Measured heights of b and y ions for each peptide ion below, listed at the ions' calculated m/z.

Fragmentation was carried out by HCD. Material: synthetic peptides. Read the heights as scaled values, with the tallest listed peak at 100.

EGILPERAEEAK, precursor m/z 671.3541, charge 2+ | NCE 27
147.113  20 y1 / 187.071  17 b2 /
218.150  53 y2 / 300.155  66 b3 /
347.193  9 y3 / 413.239  9 b4 /
465.238  20 y8^2 / 476.235  2 y4 /
521.780  34 y9^2 / 547.272  2 y5 /
562.783  2 b10^2 / 578.322  8 y10^2 /
598.301  3 b11^2 / 606.833  28 y11^2 /
639.335  1 b6 / 703.373  6 y6 /
795.436  2 b7 / 832.416  3 y7 /
866.473  2 b8 / 929.469  100 y8 /
995.516  11 b9 / 1042.553  17 y9 /
1124.558  41 b10 / 1155.637  1 y10 /
1195.595  20 b11

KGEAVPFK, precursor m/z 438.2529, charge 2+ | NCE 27
147.113  47 y1 / 186.124  4 b2 /
291.666  5 b6^2 / 294.181  16 y2 /
315.166  5 b3 / 386.203  5 b4 /
391.234  100 y3 / 485.272  54 b5 /
490.302  6 y4 / 561.340  9 y5 /
582.325  7 b6 / 690.382  10 y6 /
729.393  25 b7 / 747.404  67 y7

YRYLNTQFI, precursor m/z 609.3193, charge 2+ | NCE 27
132.102  17 y1 / 279.170  49 y2 /
320.172  6 b2 / 406.208  13 b6^2 /
470.238  8 b7^2 / 543.772  6 b8^2 /
596.319  16 b4 / 710.362  28 b5 /
811.410  15 b6 / 939.468  100 b7 /
1086.537  16 b8

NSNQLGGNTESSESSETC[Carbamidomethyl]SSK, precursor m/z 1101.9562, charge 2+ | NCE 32
147.113  6 y1 / 202.082  31 b2 /
234.145  14 y2 / 316.125  23 b3 /
321.177  20 y3 / 444.184  66 b4 /
481.208  38 y4 / 557.268  31 b5 /
582.255  54 y5 / 671.311  4 b7 /
711.298  19 y6 / 785.354  5 b8 /
798.330  32 y7 / 885.362  57 y8 /
1014.404  21 y9 / 1102.476  74 b11 /
1188.469  65 y11 / 1317.511  36 y12 /
1418.559  36 y13 / 1532.602  14 y14 /
1589.623  23 y15 / 1646.645  100 y16 /
1759.729  29 y17

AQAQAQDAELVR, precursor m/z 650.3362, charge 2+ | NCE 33
175.119  15 y1 / 200.103  100 b2 /
271.140  34 b3 / 274.187  6 y2 /
387.271  12 y3 / 399.199  7 b4 /
470.236  5 b5 / 516.314  7 y4 /
550.788  1 y10^2 / 587.351  29 y5 /
702.378  32 y6 / 713.321  1 b7 /
830.437  42 y7 / 901.474  81 y8 /
1029.532  32 y9 / 1100.569  81 y10

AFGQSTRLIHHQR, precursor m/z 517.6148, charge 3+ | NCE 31
175.119  2 y1 / 219.113  5 b2 /
289.151  2 y4^2 / 303.178  1 y2 /
440.236  4 y3 / 530.810  2 y8^2 /
574.326  12 y9^2 / 577.295  4 y4 /
638.355  7 y10^2 / 666.866  100 y11^2 /
740.400  14 y12^2 / 974.542  1 b9